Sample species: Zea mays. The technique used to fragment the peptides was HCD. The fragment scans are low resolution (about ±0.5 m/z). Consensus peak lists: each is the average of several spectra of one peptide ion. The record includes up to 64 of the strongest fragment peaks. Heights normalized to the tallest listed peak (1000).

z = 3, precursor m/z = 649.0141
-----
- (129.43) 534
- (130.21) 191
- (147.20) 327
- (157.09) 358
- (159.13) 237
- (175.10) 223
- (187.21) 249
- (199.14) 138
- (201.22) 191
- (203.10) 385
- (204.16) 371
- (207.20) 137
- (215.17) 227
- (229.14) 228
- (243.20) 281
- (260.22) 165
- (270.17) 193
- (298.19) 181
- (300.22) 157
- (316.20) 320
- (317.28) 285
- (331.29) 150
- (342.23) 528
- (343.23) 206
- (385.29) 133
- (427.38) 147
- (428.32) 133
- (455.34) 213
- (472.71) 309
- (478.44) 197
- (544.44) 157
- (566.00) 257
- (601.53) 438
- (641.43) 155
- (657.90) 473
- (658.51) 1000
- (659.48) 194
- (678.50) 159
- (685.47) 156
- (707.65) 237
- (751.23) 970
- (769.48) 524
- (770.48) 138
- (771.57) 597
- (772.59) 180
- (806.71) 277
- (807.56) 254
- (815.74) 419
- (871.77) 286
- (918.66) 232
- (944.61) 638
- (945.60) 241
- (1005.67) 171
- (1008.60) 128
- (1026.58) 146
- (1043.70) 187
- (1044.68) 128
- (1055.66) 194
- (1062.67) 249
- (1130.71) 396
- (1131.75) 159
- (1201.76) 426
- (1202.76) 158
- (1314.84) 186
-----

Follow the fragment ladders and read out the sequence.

For the precursor at m/z 649.0141 in charge state 3+, the neutral mass is 1944.020 Da.

y series, read from the C-terminus, starting from water plus a proton (19.018):
y1 147.20: +128.18 = K/Q
y2 260.22: +113.02 = L/I
y3 331.29: +71.07 = A
y4 478.44: +147.15 = F
y6 678.50: +200.06 = possibly A + E, or C + P, or L/I + S, or T + V
y7 807.56: +129.06 = E
y8 944.61: +137.05 = H
y9 1043.70: +99.09 = V
y10 1130.71: +87.01 = S
y11 1201.76: +71.05 = A
y12 1314.84: +113.08 = L/I
Last y ion to MH+: 630.19 = a gap (residues unknown)

The b series is read from the N-terminus and starts from a proton (1.007):
b2 203.10: +202.09 = possibly A + M, or C + V, or D + S, or T + T
b3 316.20: +113.10 = L/I

Across the two ladders, b 316.20 to the complement of y 1314.84: 315.00 = possibly E + W

These singly charged ions give only part of the sequence: [202.09]L[315.00]LASVHE[200.06]FAL(K/Q). L = Leu or Ile.

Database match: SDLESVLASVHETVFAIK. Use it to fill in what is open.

202.09 = SD (calculated 202.059)
315.00 = ESV (calculated 315.143)
200.06 = TV (calculated 200.116)
Peptide mass: 1944.020 Da (calculated).

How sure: 0.99
Peaks accounted for: 147.20 y1, 175.10 a2, 203.10 b2, 260.22 y2, 298.19 b3-H2O, 316.20 b3, 331.29 y3, 478.44 y4, 566.00 y10(2+), 601.53 y11(2+), 657.90 y12(2+), 678.50 y6, 707.65 y13(2+), 751.23 y14(2+), 806.71 y15-H2O(2+), 807.56 y7, 815.74 y15(2+), 944.61 y8, 945.60 y8+i, 1043.70 y9, 1044.68 y9+i, 1130.71 y10, 1131.75 y10+i, 1201.76 y11, 1202.76 y11+i, 1314.84 y12